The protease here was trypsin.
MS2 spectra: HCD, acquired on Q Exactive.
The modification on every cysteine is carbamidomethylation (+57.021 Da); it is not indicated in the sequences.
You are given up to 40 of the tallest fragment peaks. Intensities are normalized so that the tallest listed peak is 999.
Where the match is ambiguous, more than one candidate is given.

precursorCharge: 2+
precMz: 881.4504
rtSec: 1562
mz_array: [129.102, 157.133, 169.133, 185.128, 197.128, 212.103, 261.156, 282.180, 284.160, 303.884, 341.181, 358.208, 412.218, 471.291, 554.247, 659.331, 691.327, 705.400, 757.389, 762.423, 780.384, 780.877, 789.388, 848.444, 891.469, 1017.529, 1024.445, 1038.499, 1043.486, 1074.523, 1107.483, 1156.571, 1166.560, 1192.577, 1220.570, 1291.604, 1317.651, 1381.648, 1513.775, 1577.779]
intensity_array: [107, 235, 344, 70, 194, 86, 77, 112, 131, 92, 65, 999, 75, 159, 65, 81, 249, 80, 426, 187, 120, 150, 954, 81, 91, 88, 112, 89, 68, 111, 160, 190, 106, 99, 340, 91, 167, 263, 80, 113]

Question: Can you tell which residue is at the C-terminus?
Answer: K, lysine.

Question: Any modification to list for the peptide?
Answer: Yes, list oxidation on M8.

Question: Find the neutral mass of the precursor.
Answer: Using (m/z − 1.00728) × 2, the mass is 1760.886 Da.

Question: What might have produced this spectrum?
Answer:
1. AIPVSQQM(+15.99)EGPHLPNK: very strong, 99%

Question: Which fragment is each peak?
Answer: 358.208 = y3, 789.388 = y14++, 757.389 = y14-CH4SO++, 169.133 = int(PV-CO), 1381.648 = y12, 691.327 = y12++, 157.133 = a2, 197.128 = int(PV), 762.423 = y7, 1317.651 = y12-CH4SO, 471.291 = y4, 780.877 = y14-NH3++, 284.160 = int(PVS), 780.384 = y14-H2O++, 1577.779 = y14, 282.180 = b3, 129.102 = y1-H2O, 1166.560 = y10, 891.469 = y8, 1291.604 = b12, 1038.499 = y9, 212.103 = int(PN), 659.331 = y12-CH4SO++, 1513.775 = y14-CH4SO, 705.400 = y6, 261.156 = y2, 412.218 = int(PVSQ), 185.128 = b2, 341.181 = y3-NH3